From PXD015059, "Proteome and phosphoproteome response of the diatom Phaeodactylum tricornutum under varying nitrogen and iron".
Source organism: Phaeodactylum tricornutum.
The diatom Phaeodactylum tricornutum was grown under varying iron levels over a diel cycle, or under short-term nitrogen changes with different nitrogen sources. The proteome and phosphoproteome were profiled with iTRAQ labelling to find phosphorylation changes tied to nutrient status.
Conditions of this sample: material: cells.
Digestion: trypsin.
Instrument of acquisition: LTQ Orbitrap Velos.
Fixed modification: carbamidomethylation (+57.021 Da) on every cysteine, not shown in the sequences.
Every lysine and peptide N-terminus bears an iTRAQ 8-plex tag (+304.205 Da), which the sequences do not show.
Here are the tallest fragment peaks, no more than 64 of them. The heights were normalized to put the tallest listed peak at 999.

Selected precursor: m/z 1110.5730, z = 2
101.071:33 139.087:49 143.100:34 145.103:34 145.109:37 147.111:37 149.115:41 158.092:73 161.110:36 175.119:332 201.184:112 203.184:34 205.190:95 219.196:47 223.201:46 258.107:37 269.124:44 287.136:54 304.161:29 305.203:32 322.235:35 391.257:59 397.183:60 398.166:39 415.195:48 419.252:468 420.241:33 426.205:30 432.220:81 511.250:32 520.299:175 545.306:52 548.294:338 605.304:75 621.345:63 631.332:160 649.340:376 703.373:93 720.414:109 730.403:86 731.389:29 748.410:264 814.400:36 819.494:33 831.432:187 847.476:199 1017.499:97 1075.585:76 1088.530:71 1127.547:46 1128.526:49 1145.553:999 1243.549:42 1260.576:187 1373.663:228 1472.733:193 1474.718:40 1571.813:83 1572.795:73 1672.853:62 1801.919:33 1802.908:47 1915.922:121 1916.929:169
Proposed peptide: NETVVLDGAGEQASIQER [0.99]
Mods: only the fixed ones; Calculated mass: 2219.1337 Da; Intensity explained: 80%; Backbone bonds with an ion: 15 of 17; Protein: Mitochondria-targeted chaperonin (CPN60_1, B7FQ72); Species: Phaeodactylum tricornutum; Neutral mass: 2219.131 Da
Peak annotations: Q immonium 101.071, y1-NH3 158.092, y1 175.119, int. EQ 258.107, y2-NH3 287.136, y2 304.161, a1 391.257, y3-NH3 415.195, b1 419.252, y3 432.220, a2 520.299, y4 545.306, b2 548.294, a3 621.345, b3-H2O 631.332, b3 649.340, y6 703.373, a4 720.414, b4-H2O 730.403, b4-NH3 731.389, b4 748.410, y7-NH3 814.400, y7 831.432, b5 847.476, y9 1017.499, b7 1075.585, y10 1088.530, y11-H2O 1127.547, y11-NH3 1128.526, y11 1145.553, y12-NH3 1243.549, y12 1260.576, y13 1373.663, y14 1472.733, y15 1571.813, y16 1672.853, y17 1801.919, y17 iso1 1802.908